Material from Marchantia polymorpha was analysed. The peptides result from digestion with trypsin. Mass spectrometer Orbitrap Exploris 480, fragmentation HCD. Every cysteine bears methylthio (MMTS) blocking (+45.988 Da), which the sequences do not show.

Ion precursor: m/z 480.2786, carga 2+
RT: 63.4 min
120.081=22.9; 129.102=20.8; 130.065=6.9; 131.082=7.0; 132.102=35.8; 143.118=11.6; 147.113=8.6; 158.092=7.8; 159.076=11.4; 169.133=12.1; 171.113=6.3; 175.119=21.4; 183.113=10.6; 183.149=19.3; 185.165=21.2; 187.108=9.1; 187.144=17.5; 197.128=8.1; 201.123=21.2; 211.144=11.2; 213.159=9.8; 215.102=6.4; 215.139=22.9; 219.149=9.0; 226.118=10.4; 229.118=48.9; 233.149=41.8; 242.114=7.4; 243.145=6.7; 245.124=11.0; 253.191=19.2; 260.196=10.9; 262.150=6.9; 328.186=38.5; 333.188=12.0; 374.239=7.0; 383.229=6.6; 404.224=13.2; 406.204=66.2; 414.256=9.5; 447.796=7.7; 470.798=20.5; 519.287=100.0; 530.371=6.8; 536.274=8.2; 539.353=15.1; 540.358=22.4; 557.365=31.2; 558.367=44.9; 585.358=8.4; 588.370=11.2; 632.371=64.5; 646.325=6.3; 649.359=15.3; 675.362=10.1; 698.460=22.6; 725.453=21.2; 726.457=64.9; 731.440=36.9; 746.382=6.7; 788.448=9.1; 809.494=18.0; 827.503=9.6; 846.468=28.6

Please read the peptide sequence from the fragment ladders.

Charge 2+ and m/z 480.2786 put the neutral mass of the precursor at 958.543 Da.

y ladder, starting at 19.018 for water plus a proton, read from the C-terminus:
y1 175.119: +156.101 = R
y2 262.150: +87.031 = S
y4 406.204: +144.054 = a gap (could be G + S, in either order)
y5 519.287: +113.083 = L/I
y6 632.371: +113.084 = L/I
y7 731.440: +99.069 = V
y8 846.468: +115.028 = D
Last y ion to whole peptide (MH+): 113.08 = L/I

For the b series, read from the N-terminus and start from a proton (1.007):
b2 229.118: +228.111 = a gap (could be D + L/I, or E + V, or M + P, in either order)
b3 328.186: +99.068 = V

Partial sequence: LDVLL{144.054}SR. I and L are not distinguished.

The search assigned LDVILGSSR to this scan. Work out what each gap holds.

Gap 144.054 -> GS (144.053)
The peptide's calculated mass is 958.545 Da.

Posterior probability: 99%
Matched peaks: y1 (175.119); y2 (262.150); y4 (406.204); y5 (519.287); y6 (632.371); y7 (731.440); y8 (846.468); b2 (229.118); b3 (328.186); y1-NH3 (158.092); y2-NH3 (245.124); a2 (201.123)